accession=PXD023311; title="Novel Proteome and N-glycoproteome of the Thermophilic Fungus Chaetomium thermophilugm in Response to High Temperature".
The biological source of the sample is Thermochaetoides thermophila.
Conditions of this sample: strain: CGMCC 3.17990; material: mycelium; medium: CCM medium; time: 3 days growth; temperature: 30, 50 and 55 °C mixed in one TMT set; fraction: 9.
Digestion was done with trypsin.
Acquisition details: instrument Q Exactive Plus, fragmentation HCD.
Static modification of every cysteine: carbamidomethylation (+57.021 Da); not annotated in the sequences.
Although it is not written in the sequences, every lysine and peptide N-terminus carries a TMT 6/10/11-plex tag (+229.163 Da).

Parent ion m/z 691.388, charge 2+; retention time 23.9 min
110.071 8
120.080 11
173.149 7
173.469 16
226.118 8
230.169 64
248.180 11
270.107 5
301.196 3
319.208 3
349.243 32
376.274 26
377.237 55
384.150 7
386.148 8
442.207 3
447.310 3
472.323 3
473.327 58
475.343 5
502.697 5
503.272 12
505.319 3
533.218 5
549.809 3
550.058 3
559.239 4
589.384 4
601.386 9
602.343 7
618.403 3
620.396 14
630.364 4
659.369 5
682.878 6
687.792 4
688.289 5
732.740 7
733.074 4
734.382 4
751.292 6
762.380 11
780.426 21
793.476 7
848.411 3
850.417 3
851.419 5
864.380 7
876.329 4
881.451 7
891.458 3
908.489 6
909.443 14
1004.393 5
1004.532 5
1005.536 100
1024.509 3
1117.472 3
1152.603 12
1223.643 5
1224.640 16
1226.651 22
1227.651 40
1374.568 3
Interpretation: FPQCFPK
Confidence: 0.99
Formula: C60[13C]8H102N12[15N]2O14S | Explained intensity: 62% | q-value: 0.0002 | Residues whose order the peaks leave open: none
Ion assignments: {"imm(F)": 120.08, "internal-PQ": 226.12, "intact tag": 230.17, "a1": 349.24, "y1": 376.27, "b1": 377.24, "internal-PQC": 386.15, "y2": 473.33, "y6 2+": 503.27, "internal-PQCF": 533.22, "b3": 602.34, "y3": 620.40, "parent-NH3 2+": 682.88, "a4": 734.38, "b4": 762.38, "y4": 780.43, "a5": 881.45, "y5-NH3": 891.46, "y5": 908.49, "b5": 909.44, "y6": 1005.54}